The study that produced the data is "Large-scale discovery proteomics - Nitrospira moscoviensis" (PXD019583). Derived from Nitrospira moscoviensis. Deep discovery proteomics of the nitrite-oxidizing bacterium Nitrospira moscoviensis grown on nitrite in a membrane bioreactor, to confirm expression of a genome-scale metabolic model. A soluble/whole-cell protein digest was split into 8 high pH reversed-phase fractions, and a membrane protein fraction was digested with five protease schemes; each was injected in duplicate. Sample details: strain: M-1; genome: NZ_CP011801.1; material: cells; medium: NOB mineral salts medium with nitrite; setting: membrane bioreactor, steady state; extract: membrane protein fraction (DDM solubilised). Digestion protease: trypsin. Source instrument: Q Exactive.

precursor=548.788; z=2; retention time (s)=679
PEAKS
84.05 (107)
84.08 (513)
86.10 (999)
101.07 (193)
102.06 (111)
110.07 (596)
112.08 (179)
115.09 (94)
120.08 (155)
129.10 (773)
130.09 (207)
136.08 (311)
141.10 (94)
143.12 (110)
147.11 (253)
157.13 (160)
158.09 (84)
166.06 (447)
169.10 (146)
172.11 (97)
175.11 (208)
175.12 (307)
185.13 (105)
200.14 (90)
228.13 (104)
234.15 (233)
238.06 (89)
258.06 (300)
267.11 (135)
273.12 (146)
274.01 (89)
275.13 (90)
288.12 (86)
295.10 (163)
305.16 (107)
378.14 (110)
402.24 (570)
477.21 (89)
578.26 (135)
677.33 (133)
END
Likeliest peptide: (fo)-HETVTVPASK - 90%
Elemental formula: C47H77N13O17 | Calculated monoisotopic mass: 1095.5560 Da | Share of listed intensity explained: 51% | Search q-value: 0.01 | Protein's organism: Nitrospira moscoviensis | Observed mass: 1095.561 Da
Fragment annotation:
m/z 147.11: y1
m/z 234.15: y2
m/z 402.24: y4
m/z 166.06: b1
m/z 295.10: b2
m/z 129.10: y1-18
m/z 130.09: y1-17
m/z 378.14: b3-18
m/z 477.21: b4-18
m/z 578.26: b5-18
m/z 677.33: b6-18
m/z 267.11: a2
m/z 84.05: imm(E-18)
m/z 84.08: imm(K-17)
m/z 102.06: imm(E)
m/z 110.07: imm(H)